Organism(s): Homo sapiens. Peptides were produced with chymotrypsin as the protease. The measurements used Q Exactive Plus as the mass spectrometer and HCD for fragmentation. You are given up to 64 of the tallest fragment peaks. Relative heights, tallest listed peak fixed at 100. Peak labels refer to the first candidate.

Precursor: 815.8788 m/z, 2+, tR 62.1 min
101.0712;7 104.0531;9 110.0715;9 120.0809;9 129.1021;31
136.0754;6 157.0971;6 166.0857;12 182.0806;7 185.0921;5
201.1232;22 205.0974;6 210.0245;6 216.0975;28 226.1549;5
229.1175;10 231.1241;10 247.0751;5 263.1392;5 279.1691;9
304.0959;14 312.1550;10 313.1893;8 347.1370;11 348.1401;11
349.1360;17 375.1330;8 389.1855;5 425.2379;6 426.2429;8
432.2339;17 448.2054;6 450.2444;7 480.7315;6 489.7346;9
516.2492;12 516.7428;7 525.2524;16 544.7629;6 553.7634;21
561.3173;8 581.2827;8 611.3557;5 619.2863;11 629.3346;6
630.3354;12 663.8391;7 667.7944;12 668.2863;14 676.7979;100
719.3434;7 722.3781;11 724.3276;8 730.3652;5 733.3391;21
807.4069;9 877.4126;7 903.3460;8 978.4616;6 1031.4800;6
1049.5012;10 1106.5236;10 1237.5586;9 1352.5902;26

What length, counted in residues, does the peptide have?
Residue count: 15.

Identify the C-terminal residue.
It is phenylalanine (F).

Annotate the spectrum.
104.0531: immonium M, 110.0715: immonium H, 120.0809: immonium F, 157.0971: a2, 166.0857: y1, 185.0921: b2, 201.1232: int(DI-CO), 216.0975: int(NT), 226.1549: int(PK), 229.1175: int(DI), 247.0751: int(MD), 279.1691: y2, 304.0959: int(GMD), 313.1893: b3, 375.1330: int(AGMD), 432.2339: b4-H2O, 450.2444: b4, 480.7315: b9-H2O++, 489.7346: b9++, 516.2492: b10-H2O++, 516.7428: b10-NH3++, 525.2524: b10++, 544.7629: b11-H2O++, 553.7634: b11++, 619.2863: b12++, 667.7944: b13-H2O++, 668.2863: b13-NH3++, 676.7979: b13++, 724.3276: b14-H2O++, 733.3391: b14++, 877.4126: b8, 978.4616: b9, 1031.4800: b10-H2O, 1049.5012: b10, 1106.5236: b11, 1237.5586: b12, 1352.5902: b13

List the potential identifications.
SPKHPESNTAGMDIF 99%

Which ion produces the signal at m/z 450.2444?
The peak at m/z 450.2444 is assigned to b4, which represents the first 4 residues (SPKH), charge 1+.

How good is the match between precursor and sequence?
With a calculated m/z of 815.8801, the error comes to -1.6 ppm.

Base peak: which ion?
m/z 676.7979 corresponds to b13++, i.e. the first 13 residues (SPKHPESNTAGMD), charge 2+.